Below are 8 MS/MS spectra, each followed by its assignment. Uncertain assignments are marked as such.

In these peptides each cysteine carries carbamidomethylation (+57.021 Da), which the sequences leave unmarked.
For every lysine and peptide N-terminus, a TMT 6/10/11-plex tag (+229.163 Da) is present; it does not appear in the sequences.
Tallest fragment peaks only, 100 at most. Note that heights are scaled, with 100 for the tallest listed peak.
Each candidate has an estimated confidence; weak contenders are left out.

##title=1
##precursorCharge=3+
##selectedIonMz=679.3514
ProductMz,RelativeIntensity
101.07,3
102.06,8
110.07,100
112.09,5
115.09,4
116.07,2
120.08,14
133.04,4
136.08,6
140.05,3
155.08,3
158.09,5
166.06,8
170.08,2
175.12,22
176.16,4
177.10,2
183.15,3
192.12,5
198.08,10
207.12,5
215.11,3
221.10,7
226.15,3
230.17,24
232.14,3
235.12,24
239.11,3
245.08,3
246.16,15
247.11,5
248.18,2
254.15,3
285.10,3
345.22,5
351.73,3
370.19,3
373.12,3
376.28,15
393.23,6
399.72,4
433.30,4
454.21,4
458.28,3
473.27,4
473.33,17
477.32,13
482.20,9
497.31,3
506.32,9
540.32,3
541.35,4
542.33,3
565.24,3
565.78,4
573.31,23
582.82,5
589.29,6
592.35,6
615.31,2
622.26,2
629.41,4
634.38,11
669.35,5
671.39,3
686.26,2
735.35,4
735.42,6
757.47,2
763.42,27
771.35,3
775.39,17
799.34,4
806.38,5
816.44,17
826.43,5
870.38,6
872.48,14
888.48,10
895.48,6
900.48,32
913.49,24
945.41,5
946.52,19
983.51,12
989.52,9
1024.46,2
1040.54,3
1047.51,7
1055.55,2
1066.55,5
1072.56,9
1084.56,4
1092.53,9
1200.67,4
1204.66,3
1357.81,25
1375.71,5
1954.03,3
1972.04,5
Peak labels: Q immonium 101.07, E immonium 102.06, H immonium 110.07, R-NH3 immonium 112.09, Y immonium 136.08, y1-NH3 158.09, y1 175.12, y2-NH3 215.11, cleaved tag 230.17, y2 232.14, y3 345.22, b1 393.23, b2 506.32, b7-H2O++ 565.78, y5 589.29, b3 634.38, a4 735.42, b4 763.42, y7 775.39, a5 872.48, y8 888.48, b5 900.48, b6-CH4SO 983.51, y9 989.52, b6 1047.51, y10-CH4SO 1072.56, b7-CH4SO 1084.56
Suggested sequence: YIQEHM[Oxidation]TISVDELGR (99%)
Formula: C85[13C]4H143N22[15N]O29S
Precursor error: +3.7 ppm

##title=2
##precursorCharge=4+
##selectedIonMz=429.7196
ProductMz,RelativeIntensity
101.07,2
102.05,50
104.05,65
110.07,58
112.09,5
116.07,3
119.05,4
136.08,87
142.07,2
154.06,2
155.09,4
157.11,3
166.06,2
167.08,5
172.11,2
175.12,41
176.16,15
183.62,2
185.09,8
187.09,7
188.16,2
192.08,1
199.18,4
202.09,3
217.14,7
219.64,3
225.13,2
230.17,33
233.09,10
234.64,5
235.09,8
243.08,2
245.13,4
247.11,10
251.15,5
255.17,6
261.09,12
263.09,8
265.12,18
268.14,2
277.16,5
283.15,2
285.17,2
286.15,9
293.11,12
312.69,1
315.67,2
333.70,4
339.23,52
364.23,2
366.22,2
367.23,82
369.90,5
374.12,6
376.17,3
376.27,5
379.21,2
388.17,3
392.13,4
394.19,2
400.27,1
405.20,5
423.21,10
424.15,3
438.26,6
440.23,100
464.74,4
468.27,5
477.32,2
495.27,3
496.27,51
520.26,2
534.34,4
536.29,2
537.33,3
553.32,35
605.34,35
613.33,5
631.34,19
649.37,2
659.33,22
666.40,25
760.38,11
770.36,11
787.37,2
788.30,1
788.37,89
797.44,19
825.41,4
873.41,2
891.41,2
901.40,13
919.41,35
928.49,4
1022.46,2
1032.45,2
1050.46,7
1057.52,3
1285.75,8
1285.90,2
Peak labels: Q immonium 101.07, E immonium 102.05, M immonium 104.05, H immonium 110.07, R-NH3 immonium 112.09, Y immonium 136.08, y1-H2O 157.11, y1 175.12, internal ML-CO 217.14, cleaved tag 230.17, internal EM-CO 233.09, internal MM-CO 235.09, internal EM-H2O 243.08, internal ML 245.13, internal IH 251.15, internal EM 261.09, internal MM 263.09, internal EY-CO 265.12, y4++ 277.16, y2-H2O 285.17, y2-NH3 286.15, internal EY 293.11, y5++ 333.70, a1 339.23, internal LIH 364.23, b1 367.23, internal EMM-H2O 374.12, internal MML 376.17, internal IHQ 379.21, internal EMM 392.13, y3-NH3 423.21, internal YEM 424.15, y3 440.23, y7++ 464.74, a2 468.27, b2 496.27, y8-H2O++ 520.26, y4-NH3 536.29, y4 553.32, a3 631.34, y5-NH3 649.37, b3 659.33, y5 666.40, a4 760.38, b4-H2O 770.36, b4 788.37, y6 797.44, a5 891.41, b5-H2O 901.40, b5 919.41, y7 928.49, a6 1022.46, b6-H2O 1032.45, b6 1050.46, y8 1057.52
Suggested sequence: HEYEMMLIHQR (99%)
Formula: C72[13C]4H119N20[15N]O20S2
Precursor error: +0.4 ppm

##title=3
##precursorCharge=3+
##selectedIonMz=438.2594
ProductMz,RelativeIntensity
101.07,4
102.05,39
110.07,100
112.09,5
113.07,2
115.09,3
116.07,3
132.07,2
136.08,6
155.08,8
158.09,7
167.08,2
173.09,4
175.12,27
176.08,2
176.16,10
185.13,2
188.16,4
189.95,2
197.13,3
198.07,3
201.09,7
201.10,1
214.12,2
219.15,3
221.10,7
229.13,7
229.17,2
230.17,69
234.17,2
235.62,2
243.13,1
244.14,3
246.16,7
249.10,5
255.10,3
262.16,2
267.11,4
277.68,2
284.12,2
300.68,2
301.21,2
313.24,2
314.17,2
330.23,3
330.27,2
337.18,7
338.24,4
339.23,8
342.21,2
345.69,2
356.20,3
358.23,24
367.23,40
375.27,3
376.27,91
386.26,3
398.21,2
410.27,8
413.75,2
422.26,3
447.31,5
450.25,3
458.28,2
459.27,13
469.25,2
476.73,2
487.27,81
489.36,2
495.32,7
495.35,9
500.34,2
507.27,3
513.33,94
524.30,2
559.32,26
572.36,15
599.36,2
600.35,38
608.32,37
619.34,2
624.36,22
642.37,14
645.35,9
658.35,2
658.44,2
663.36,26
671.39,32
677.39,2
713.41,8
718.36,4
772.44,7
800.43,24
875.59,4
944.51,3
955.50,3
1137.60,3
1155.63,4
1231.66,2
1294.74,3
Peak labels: Q immonium 101.07, E immonium 102.05, H immonium 110.07, internal AE-CO 173.09, internal IA 185.13, internal AE 201.09, cleaved tag 230.17, internal EI 243.13, internal EH-H2O 249.10, internal EH 267.11, internal EIA 314.17, a1 330.23, b1 358.23, y1 376.27, y5++ 413.75, a2 459.27, b6++ 469.25, b2 487.27, y2-H2O 495.32, y2 513.33, a3 572.36, b3 600.35, y3-H2O 624.36, y3 642.37, b4 671.39, y4 713.41, a5 772.44, b5 800.43
Suggested sequence: QEIAEHK (99%)
Formula: C52[13C]8H99N13[15N]2O17
Precursor error: +0.9 ppm

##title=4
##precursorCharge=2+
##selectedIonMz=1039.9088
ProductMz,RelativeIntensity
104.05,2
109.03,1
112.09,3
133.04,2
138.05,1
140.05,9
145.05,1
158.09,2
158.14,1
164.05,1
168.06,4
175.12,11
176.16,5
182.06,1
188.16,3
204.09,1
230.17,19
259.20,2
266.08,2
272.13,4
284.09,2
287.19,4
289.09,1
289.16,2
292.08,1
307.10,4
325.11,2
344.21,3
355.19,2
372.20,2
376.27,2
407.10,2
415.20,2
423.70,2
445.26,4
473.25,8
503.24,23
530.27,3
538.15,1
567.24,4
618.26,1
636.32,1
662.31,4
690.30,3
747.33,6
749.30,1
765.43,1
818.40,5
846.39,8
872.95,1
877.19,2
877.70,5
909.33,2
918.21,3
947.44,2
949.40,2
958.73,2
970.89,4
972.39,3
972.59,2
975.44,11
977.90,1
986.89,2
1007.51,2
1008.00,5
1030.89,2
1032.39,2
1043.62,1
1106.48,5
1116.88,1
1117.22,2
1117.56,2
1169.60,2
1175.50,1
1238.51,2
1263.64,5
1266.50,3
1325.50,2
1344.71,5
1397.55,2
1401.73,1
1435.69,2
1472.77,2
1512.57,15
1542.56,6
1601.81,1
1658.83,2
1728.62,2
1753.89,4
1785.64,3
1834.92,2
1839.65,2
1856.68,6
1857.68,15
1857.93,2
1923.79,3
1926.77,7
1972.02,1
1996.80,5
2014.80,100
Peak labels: M immonium 104.05, R-NH3 immonium 112.09, C(cam) immonium 133.04, y1-NH3 158.09, y1 175.12, cleaved tag 230.17, a1 259.20, y2-NH3 272.13, b1 287.19, y2 289.16, b2 344.21, internal CMD 407.10, a3 445.26, b3 473.25, y4-CH4SO 503.24, b4 530.27, internal MCMD 538.15, y4 567.24, y5-CH4SO 618.26, a5 662.31, b5 690.30, b6 747.33, y6-CH4SO 749.30, a7 818.40, b7 846.39, y7-CH4SO 909.33, a8 947.44, b8 975.44, precursor-H2O++ 1030.89, b9 1106.48, a10 1238.51, b10 1266.50, y11-CH4SO 1325.50, b11 1397.55, b12 1512.57, y13-CH4SO 1542.56, y15-CH4SO 1728.62
Suggested sequence: GGEGCGVEMCMDM[Oxidation]MNR (50%) or GGEGCGVEMCMDMM[Oxidation]NR (50%)
The fragments leave the site open.

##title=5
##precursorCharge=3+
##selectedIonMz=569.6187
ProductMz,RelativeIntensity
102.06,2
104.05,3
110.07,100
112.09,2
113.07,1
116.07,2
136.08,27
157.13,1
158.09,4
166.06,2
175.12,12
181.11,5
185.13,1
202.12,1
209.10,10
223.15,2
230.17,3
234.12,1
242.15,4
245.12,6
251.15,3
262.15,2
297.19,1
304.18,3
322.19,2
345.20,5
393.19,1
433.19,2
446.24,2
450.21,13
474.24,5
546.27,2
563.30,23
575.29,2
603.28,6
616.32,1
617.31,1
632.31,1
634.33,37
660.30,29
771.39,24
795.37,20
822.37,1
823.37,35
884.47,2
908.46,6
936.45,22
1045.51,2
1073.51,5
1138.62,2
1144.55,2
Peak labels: E immonium 102.06, M immonium 104.05, H immonium 110.07, R-NH3 immonium 112.09, Y immonium 136.08, internal AL-CO 157.13, y1-NH3 158.09, y1 175.12, internal HA-CO 181.11, internal AL 185.13, internal HA 209.10, internal LH-CO 223.15, cleaved tag 230.17, internal ALG 242.15, y2-NH3 245.12, internal LH 251.15, y2 262.15, internal LHA 322.19, b1 345.20, y3 393.19, y4-NH3 433.19, a2 446.24, y4 450.21, b2 474.24, y5-NH3 546.27, y5 563.30, a3 575.29, b3 603.28, y6-H2O 616.32, y11++ 617.31, a4 632.31, y6 634.33, b4 660.30, y7 771.39, a5 795.37, b5 823.37, y8 884.47, a6 908.46, b6 936.45, a7 1045.51, b7 1073.51, b8 1144.55
Suggested sequence: DEEGYLHALGMSR (99%)
Formula: C70[13C]4H116N19[15N]O24S
Precursor error: +2.7 ppm

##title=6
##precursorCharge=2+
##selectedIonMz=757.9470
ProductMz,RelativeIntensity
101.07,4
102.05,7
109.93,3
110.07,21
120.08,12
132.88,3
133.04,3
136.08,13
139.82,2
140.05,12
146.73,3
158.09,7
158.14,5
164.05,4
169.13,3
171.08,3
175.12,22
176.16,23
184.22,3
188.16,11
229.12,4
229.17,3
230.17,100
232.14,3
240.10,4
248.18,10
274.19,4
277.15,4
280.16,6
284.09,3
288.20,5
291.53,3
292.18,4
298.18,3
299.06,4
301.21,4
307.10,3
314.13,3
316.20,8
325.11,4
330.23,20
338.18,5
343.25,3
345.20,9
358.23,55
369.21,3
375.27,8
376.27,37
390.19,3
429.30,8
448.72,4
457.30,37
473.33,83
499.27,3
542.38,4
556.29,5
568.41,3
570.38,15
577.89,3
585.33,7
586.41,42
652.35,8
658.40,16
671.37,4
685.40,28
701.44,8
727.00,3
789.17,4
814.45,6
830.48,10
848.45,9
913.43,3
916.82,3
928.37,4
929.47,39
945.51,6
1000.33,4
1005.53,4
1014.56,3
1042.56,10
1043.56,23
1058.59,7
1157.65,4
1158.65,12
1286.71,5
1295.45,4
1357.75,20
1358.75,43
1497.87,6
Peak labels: Q immonium 101.07, E immonium 102.05, internal ID 229.12, cleaved tag 230.17, a1 330.23, b1 358.23, y1 376.27, a2 429.30, b2 457.30, y2 473.33, a3 542.38, b3 570.38, y3 586.41, b4 685.40, y4 701.44, b5 814.45, y5 830.48, b6 929.47, y6 945.51, a7 1014.56, b7 1042.56, y7 1058.59, y8 1157.65
Suggested sequence: QVIDEDLPK (99%)
Formula: C62[13C]8H117N13[15N]2O21
Precursor error: +2.4 ppm

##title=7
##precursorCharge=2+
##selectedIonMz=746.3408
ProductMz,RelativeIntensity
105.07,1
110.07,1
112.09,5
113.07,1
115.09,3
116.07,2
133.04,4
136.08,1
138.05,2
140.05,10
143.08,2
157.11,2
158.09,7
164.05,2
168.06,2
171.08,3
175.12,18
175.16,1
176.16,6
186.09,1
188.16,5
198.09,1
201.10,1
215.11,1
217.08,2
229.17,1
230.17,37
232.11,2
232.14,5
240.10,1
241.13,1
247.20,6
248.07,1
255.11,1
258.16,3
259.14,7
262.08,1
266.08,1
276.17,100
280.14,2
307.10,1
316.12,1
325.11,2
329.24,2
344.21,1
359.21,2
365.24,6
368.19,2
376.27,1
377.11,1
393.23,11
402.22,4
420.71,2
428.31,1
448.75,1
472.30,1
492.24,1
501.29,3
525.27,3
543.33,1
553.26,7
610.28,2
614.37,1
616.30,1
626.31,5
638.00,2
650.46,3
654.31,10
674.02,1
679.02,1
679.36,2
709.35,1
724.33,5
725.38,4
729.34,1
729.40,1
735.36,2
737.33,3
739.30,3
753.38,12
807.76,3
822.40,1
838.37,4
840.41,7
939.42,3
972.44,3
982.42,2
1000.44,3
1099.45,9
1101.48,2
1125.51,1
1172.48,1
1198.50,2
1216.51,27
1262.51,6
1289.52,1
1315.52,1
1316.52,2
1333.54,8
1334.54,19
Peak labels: R-NH3 immonium 112.09, C(cam) immonium 133.04, Y immonium 136.08, y1-H2O 157.11, y1-NH3 158.09, y1 175.12, internal TD 217.08, cleaved tag 230.17, internal SC 248.07, y2-H2O 258.16, y2-NH3 259.14, internal CT 262.08, y2 276.17, a1 365.24, internal CTD 377.11, b1 393.23, y4 492.24, a2 525.27, b2 553.26, a3 626.31, b3 654.31, a4 725.38, b4-H2O 735.36, precursor-H2O++ 737.33, y6 739.30, b4 753.38, b5-H2O 822.40, y7 838.37, b5 840.41, y8 939.42, a6 972.44, b6-H2O 982.42, b6 1000.44, y9 1099.45, b7 1101.48, b8-H2O 1198.50, b8 1216.51
Suggested sequence: YCTVSCTDTR (99%)
Formula: C57[13C]4H99N16[15N]O22S2
Precursor error: -1.7 ppm

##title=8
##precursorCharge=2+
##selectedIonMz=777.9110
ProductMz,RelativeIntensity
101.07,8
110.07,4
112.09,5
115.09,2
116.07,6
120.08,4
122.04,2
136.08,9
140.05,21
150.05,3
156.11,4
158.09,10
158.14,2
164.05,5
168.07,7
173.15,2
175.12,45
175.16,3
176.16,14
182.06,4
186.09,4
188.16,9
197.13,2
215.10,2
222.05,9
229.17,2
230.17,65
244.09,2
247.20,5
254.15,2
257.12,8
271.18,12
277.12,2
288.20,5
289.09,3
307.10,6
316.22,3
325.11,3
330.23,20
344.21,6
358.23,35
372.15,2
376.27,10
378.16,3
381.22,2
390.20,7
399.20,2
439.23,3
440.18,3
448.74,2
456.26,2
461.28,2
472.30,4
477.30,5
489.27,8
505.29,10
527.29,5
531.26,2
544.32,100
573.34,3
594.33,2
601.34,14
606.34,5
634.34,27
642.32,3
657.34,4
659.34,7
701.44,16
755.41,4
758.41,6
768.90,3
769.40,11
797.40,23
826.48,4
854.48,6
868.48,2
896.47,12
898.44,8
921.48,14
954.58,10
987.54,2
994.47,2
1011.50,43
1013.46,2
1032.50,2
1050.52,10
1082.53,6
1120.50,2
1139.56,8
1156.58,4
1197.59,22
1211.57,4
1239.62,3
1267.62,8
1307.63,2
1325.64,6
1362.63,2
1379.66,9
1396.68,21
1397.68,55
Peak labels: Q immonium 101.07, R-NH3 immonium 112.09, F immonium 120.08, Y immonium 136.08, y1-NH3 158.09, y1 175.12, internal GQ 186.09, internal VD 215.10, cleaved tag 230.17, internal DAG 244.09, internal AGQ 257.12, y2-NH3 271.18, internal FE 277.12, y2 288.20, a1 330.23, b1 358.23, internal DAGQ 372.15, internal YVD 378.16, internal FEY 440.18, y4-NH3 456.26, a2 477.30, b2 505.29, y5-NH3 527.29, y5 544.32, a3 606.34, b3 634.34, y6-NH3 642.32, y6 659.34, y7 758.41, precursor-H2O++ 768.90, precursor-NH3++ 769.40, b4 797.40, a5 868.48, b5 896.47, y8 921.48, b6-NH3 994.47, b6 1011.50, y9-H2O 1032.50, y9 1050.52, b7 1082.53, b8 1139.56, y10 1197.59, a9 1239.62, b9 1267.62
Suggested sequence: QFEYVDAGQIR (99%)
Formula: C67[13C]4H108N17[15N]O21
Precursor error: +2.2 ppm

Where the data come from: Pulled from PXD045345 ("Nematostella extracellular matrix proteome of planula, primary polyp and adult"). The biological source of the sample is Nematostella vectensis. Protein cleavage by trypsin. Analysis was carried out on Q Exactive.